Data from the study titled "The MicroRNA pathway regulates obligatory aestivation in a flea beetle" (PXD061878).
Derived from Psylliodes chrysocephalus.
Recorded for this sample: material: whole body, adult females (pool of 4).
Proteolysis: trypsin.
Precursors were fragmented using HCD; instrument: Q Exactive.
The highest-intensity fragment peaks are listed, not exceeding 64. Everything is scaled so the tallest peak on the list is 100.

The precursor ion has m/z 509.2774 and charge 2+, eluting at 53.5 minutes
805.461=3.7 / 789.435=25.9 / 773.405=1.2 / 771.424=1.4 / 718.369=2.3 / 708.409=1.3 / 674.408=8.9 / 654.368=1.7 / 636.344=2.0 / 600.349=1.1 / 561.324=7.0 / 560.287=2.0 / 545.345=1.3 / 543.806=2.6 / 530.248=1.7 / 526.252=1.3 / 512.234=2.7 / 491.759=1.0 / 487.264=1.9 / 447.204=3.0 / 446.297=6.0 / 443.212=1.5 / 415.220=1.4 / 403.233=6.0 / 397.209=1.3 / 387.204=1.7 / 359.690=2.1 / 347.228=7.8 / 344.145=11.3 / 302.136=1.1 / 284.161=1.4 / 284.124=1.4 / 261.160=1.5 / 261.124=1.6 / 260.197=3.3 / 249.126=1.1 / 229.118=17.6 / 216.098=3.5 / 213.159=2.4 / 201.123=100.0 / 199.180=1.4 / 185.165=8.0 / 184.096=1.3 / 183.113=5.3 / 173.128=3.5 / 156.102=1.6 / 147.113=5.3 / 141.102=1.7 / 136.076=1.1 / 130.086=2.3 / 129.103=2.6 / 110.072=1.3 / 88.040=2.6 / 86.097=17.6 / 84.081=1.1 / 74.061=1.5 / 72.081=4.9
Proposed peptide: DLDLDVSIK
Estimated probability: 99%
Theoretical neutral mass: 1016.5390 Da; Error: +1.2 ppm; Share of listed intensity explained: 74%; Cleavages seen: 7 of 8; Species: Psylliodes chrysocephalus; Observed mass: 1016.540 Da
Peak annotations: y1 = 147.11, y2 = 260.20, y3 = 347.23, y4 = 446.30, y5 = 561.32, y6 = 674.41, y7 = 789.44, b2 = 229.12, b3 = 344.15, y1-H2O = 129.10, y1-NH3 = 130.09, y7-H2O = 771.42, a1 = 88.04, a2 = 201.12, int DVS-H2O = 284.12, int DVS = 302.14, int LDVS = 415.22, int DLDV = 443.21, imm(V) = 72.08, imm(K-NH3) = 84.08, imm(L/I) = 86.10